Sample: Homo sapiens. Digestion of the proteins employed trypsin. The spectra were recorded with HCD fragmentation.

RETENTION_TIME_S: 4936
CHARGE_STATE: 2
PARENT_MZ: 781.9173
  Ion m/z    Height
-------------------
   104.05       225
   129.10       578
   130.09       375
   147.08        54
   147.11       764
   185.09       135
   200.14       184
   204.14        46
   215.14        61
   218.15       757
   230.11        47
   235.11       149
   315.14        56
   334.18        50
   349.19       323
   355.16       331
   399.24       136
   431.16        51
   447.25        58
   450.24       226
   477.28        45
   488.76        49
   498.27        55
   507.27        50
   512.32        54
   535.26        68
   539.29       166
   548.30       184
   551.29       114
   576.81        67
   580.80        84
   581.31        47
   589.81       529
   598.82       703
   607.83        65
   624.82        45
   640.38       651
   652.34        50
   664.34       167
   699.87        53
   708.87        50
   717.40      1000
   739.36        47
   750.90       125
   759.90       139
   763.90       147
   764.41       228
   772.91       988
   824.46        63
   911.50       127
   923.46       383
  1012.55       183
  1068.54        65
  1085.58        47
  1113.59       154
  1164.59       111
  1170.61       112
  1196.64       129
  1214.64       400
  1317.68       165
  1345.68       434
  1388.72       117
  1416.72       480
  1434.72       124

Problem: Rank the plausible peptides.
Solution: ELRLQPSSTTTMAK [very strong, 99%]

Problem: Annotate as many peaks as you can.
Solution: [(104.05, "M immonium"), (129.10, "y1-H2O"), (130.09, "y1-NH3"), (147.11, "y1"), (185.09, "int PS"), (200.14, "y2-H2O"), (215.14, "a2"), (218.15, "y2"), (349.19, "y3"), (399.24, "b3"), (447.25, "b8-H2O²⁺"), (450.24, "y4"), (498.27, "b9-NH3²⁺"), (512.32, "b4"), (548.30, "b10-H2O²⁺"), (551.29, "y5"), (598.82, "b11-H2O²⁺"), (607.83, "b11²⁺"), (640.38, "b5"), (652.34, "y6"), (664.34, "b12-H2O²⁺"), (699.87, "b13-H2O²⁺"), (708.87, "b13²⁺"), (717.40, "y13²⁺"), (739.36, "y7"), (772.91, "parent-H2O²⁺"), (824.46, "b7"), (911.50, "b8"), (923.46, "y9"), (1012.55, "b9"), (1113.59, "b10"), (1164.59, "y11"), (1196.64, "b11-H2O"), (1214.64, "b11"), (1345.68, "b12"), (1388.72, "a13"), (1416.72, "b13")]

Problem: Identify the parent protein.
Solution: Diamine oxidase [copper-containing] (AOC1, P19801), residues 53 to 66.

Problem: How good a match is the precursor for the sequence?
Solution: With a calculated m/z of 781.9140, the error comes to +4.3 ppm.